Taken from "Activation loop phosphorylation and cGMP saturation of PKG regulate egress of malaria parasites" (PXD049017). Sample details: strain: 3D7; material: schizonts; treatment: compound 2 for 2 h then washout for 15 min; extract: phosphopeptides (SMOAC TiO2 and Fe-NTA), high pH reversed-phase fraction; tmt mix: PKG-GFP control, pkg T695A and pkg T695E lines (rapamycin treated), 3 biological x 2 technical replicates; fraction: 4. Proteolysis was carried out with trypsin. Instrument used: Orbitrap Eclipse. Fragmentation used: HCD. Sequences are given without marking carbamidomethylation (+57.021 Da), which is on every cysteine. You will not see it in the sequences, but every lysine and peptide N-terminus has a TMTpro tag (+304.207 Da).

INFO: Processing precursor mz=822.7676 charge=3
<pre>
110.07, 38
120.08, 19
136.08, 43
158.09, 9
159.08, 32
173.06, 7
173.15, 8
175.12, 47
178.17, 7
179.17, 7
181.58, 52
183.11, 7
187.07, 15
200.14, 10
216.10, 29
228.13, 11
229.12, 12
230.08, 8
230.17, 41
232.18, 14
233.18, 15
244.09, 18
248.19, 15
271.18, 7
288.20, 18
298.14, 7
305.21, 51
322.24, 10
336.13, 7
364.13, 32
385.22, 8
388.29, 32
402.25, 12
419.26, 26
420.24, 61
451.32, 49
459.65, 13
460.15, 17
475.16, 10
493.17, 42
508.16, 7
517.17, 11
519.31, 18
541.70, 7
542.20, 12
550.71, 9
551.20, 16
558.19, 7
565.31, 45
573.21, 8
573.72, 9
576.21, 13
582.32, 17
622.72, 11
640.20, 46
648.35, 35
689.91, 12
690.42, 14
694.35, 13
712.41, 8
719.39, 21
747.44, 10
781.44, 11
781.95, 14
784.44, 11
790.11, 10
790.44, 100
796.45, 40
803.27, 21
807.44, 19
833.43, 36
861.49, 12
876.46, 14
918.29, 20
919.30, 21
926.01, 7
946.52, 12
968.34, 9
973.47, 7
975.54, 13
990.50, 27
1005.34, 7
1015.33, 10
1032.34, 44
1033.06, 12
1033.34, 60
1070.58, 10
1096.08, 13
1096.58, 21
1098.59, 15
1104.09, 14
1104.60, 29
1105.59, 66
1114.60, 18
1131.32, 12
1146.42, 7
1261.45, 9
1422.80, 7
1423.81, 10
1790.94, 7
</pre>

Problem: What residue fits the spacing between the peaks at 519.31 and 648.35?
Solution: The match is glutamate (E): gap 129.04, residue mass 129.04.

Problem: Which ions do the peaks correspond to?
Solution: 175.12 is y1 | 288.20 is y2 | 402.25 is y3 | 565.31 is y4 | 694.35 is y5 | 807.44 is y6 | 420.24 is b1 | 519.31 is b2 | 648.35 is b3 | 719.39 is b4 | 833.43 is b5 | 946.52 is b6 | 689.91 is b7 2+ | 158.09 is y1-NH3 | 271.18 is y2-NH3 | 385.22 is y3-NH3 | 876.46 is y7-H3PO4 | 990.50 is y8-H3PO4 | 1422.80 is y9-H3PO4 | 781.44 is b9-H3PO4 2+ | 790.11 is p-H3PO4 3+ | 136.08 is imm(Y) | 305.21 is tag ion | 690.42 is b7 2+ isotope | 781.95 is b9-H3PO4 2+ isotope | 1423.81 is y9-H3PO4 isotope

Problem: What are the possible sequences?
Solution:
#1 DVEANIKNS(+79.97)LEYNLR (very strong)